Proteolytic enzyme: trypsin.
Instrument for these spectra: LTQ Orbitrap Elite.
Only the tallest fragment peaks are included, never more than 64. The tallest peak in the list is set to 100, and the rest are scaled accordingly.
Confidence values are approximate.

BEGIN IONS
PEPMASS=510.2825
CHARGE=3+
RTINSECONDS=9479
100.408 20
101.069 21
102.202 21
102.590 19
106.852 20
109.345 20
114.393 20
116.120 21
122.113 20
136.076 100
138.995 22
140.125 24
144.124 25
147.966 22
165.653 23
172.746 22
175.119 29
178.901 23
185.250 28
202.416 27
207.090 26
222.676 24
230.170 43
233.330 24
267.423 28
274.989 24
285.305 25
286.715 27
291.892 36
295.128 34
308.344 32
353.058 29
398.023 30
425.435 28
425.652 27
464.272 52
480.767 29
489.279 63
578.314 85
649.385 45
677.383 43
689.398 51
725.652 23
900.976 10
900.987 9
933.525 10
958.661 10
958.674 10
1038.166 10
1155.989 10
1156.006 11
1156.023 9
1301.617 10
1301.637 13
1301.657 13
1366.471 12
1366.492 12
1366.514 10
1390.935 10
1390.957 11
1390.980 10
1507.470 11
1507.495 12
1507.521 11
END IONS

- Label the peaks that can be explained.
  175.119 is y1 +R | 489.279 is y4 +ISN | 689.398 is y6 +SI | 464.272 is b2 +[+229.1629]-SF | 578.314 is b3 +N | 677.383 is b4 +V | 933.525 is y8-H2O | 649.385 is a4 | 136.076 is immonium Y | 230.170 is whole tag

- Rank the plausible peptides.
  [+229.1629]-SFNVYSIISNR
Certainty: confident, 98%

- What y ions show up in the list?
  y1, y4 and y6.

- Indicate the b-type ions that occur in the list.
  b2, b3 and b4.

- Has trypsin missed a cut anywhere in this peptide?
  Zero missed sites.

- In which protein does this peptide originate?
  TLDc domain-containing protein (AM593_06913, A0A3L5TRR6), residues 273 to 283; the same sequence is also encoded elsewhere (other genes: 1).